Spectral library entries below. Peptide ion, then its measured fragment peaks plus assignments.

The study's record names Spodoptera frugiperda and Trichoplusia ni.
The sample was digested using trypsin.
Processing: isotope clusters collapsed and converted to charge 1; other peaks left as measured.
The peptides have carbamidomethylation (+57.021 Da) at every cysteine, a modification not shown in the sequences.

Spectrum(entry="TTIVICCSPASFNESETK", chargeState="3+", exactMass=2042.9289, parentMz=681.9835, ions=[(120.081, 109, "imm. F"), (129.102, 79, "y1-H2O"), (130.086, 105, "y1-NH3"), (133.043, 100, "imm. C(cam)"), (136.076, 236), (141.102, 76, "int PA-CO"), (147.113, 261, "y1"), (157.097, 238), (159.078, 55, "int AS"), (159.092, 361), (167.082, 145), (169.097, 98, "int PA"), (175.107, 86, "a2"), (178.211, 254), (185.093, 416, "b2-H2O"), (185.165, 65), (187.144, 87), (201.123, 109), (203.103, 109, "b2"), (207.113, 72), (248.160, 93, "y2"), (262.140, 289), (268.603, 60), (298.177, 267, "b3-H2O"), (316.129, 103), (316.190, 107, "b3"), (321.069, 77, "int CC"), (330.144, 116), (348.157, 95), (361.209, 210), (369.923, 70), (391.199, 77), (415.255, 248, "b4"), (555.259, 107, "y10^2"), (563.306, 124), (575.336, 113), (641.823, 68), (688.431, 72), (691.363, 90), (707.321, 293, "y6"), (741.358, 78), (790.428, 80), (820.371, 86), (871.432, 91), (891.480, 528), (941.414, 432, "y8"), (944.551, 94), (1012.462, 131, "y9"), (1015.570, 306), (1016.589, 137), (1020.533, 418), (1035.475, 102), (1091.509, 108, "y10-H2O"), (1109.516, 999, "y10"), (1178.641, 81), (1196.552, 215, "y11"), (1265.669, 273), (1630.665, 78), (1660.549, 85), (1939.546, 71)])
Conf.: 99%

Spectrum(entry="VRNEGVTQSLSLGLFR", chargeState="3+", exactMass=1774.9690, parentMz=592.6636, ions=[(120.081, 20, "b2-NH3^2"), (173.129, 72, "int VT-CO"), (175.119, 51, "y1"), (178.235, 24), (198.088, 35), (201.124, 50, "int VT"), (212.103, 28, "int TQ-H2O"), (221.084, 32), (230.114, 65, "int TQ"), (235.108, 18), (239.095, 36), (258.145, 17, "int GVT"), (278.646, 22, "b5^2"), (285.011, 60), (299.063, 48), (299.135, 49), (305.160, 47, "y2-NH3"), (322.187, 46, "y2"), (355.071, 360), (378.212, 17), (415.038, 18), (435.272, 34, "y3"), (462.214, 32), (468.737, 28), (475.267, 24, "y4-NH3"), (492.294, 528, "y4"), (499.264, 50, "b4"), (556.285, 200, "b5"), (586.992, 18, "p-NH3^3"), (605.378, 307, "y5"), (627.358, 229, "a6"), (639.322, 25), (649.331, 21), (655.353, 531, "b6"), (674.398, 17, "y6-H2O"), (675.393, 18), (692.410, 999, "y6"), (712.377, 47), (728.410, 31, "a7"), (738.390, 179, "b7-H2O"), (756.402, 301, "b7"), (773.425, 17), (805.496, 277, "y7"), (856.471, 22, "a8"), (864.422, 19), (866.447, 38, "b8-H2O"), (874.516, 52, "y8-H2O"), (884.461, 207, "b8"), (892.527, 529, "y8"), (923.435, 26), (943.492, 51, "a9"), (953.481, 422, "b9-H2O"), (955.477, 22), (971.492, 294, "b9"), (1002.577, 54, "y9-H2O"), (1003.561, 48, "y9-NH3"), (1020.581, 125, "y9"), (1038.570, 37), (1056.575, 24, "a10"), (1084.583, 32, "b10"), (1121.631, 36, "y10"), (1135.582, 25), (1153.599, 61, "b11-H2O"), (1171.608, 47, "b11")])
Conf.: 99%

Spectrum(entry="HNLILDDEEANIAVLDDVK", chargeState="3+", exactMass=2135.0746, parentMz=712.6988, ions=[(120.080, 29), (124.371, 21), (129.102, 22, "y1-H2O"), (136.076, 136), (143.118, 33), (147.113, 44, "y1"), (178.236, 44), (178.897, 19), (186.087, 35, "int AN"), (187.850, 18), (200.140, 85), (201.124, 20), (202.272, 22), (212.411, 18), (219.831, 23), (245.076, 74, "int DE"), (246.181, 145, "y2"), (249.157, 23), (252.109, 134, "b2"), (254.150, 23), (259.091, 24, "int EE"), (299.172, 39, "int ANI"), (322.139, 90), (344.146, 142, "int LDD"), (347.183, 36, "b3-H2O"), (360.103, 26, "int DDE"), (361.208, 89, "y3"), (365.194, 123, "b3"), (376.691, 22), (384.156, 28), (392.185, 35), (422.201, 20), (437.167, 73), (443.216, 38, "int VLDD"), (450.287, 42), (476.238, 139, "y4"), (478.279, 313, "b4"), (489.146, 30, "int DDEE"), (514.251, 37), (540.263, 24), (585.325, 30), (589.321, 301, "y5"), (591.360, 237, "b5"), (600.237, 31), (688.388, 404, "y6"), (706.397, 149, "b6"), (759.427, 999, "y7"), (821.416, 380, "b7"), (863.029, 24), (872.509, 166, "y8"), (942.939, 23), (950.463, 421, "b8"), (952.459, 23), (986.551, 134, "y9"), (987.567, 31), (1057.595, 41, "y10"), (1079.512, 218, "b9"), (1080.502, 116), (1150.543, 299, "b10"), (1248.565, 26), (1264.583, 502, "b11"), (1704.794, 25)])
Conf.: 99%

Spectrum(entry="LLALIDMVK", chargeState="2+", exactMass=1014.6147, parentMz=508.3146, ions=[(129.102, 10, "y1-H2O"), (130.065, 69), (147.113, 24, "y1"), (157.134, 56, "int LA-CO"), (159.091, 11), (175.119, 27), (185.129, 56, "int LA"), (199.181, 694, "a2"), (227.176, 260, "b2"), (246.182, 61, "y2"), (298.121, 42), (298.212, 106, "b3"), (316.129, 22), (340.698, 14), (342.204, 26, "int LID"), (359.204, 236), (360.158, 54, "int IDM"), (377.221, 67, "y3"), (412.163, 45), (413.239, 65, "int ALID"), (417.175, 18), (430.175, 42), (431.190, 27), (459.230, 20, "int IDMV"), (468.284, 50), (472.289, 160), (492.248, 169, "y4"), (516.292, 14), (530.263, 56), (544.277, 116), (585.371, 72), (605.332, 195, "y5"), (615.347, 15), (643.345, 24), (699.419, 75), (718.418, 219, "y6"), (729.687, 13), (789.455, 999, "y7"), (902.537, 233, "y8")])
Conf.: 99%